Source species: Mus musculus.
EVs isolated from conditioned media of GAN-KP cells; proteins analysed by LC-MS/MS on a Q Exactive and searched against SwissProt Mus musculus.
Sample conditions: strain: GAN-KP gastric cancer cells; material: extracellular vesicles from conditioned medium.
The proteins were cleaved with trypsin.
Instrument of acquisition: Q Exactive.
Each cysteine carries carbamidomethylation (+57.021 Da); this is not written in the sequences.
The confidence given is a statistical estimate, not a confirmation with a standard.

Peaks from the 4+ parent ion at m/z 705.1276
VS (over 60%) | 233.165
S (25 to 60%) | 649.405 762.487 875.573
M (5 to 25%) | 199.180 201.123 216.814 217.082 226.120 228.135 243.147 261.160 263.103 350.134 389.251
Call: LFDSICNNKWFTDTSIILFLNKK - 0.60
Observed mass: 2816.481 Da
Matched peaks: 233.165 (a2), 762.487 (y6), 649.405 (y5), 875.573 (y7), 389.251 (y3), 201.123 (SI internal), 261.160 (b2), 243.147 (b2-H2O), 217.082 (TD internal), 263.103 (FD internal), 350.134 (FDS internal), 228.135 (LN internal)